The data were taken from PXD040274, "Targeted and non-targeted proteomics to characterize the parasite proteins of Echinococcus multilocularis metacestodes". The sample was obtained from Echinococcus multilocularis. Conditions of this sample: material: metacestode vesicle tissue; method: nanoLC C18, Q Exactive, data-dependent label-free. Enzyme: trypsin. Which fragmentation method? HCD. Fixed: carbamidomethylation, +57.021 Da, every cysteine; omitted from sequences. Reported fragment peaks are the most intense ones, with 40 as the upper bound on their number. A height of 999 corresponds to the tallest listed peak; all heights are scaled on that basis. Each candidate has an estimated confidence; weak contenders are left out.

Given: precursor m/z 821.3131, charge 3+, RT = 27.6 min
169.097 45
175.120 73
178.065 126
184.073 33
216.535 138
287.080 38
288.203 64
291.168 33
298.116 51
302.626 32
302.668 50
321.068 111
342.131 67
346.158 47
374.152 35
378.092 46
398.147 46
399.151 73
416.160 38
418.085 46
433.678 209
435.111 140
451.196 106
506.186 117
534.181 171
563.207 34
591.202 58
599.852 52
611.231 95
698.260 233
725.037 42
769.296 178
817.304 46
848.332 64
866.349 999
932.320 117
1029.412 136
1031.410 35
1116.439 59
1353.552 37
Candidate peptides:
#1 CCGGVGPEDWNNSYPASCCGSK (99%)
PTMs: only the fixed ones | Calculated mass: 2460.9192 Da | Precursor mass error: -0.7 ppm | Intensity explained: 78% | Cleavages seen: 15 of 21 | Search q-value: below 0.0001 | Neutral mass: 2460.917 Da
Assigned peaks: y8 at 866.349; y6 at 698.260; y8 2+ at 433.678; y7 at 769.296; b5 at 534.181; b4 at 435.111; y9 at 1029.412; a5 at 506.186; b9 at 932.320; b2 at 321.068; y4 at 451.196; y5 at 611.231; internal GPED at 399.151; internal PED at 342.131; y8-H2O at 848.332; y10 at 1116.439; b6 at 591.202; b3 at 378.092; b8 at 817.304; internal PA at 169.097; internal PASC at 416.160; internal CGGV at 374.152; a6 at 563.207; y3 at 291.168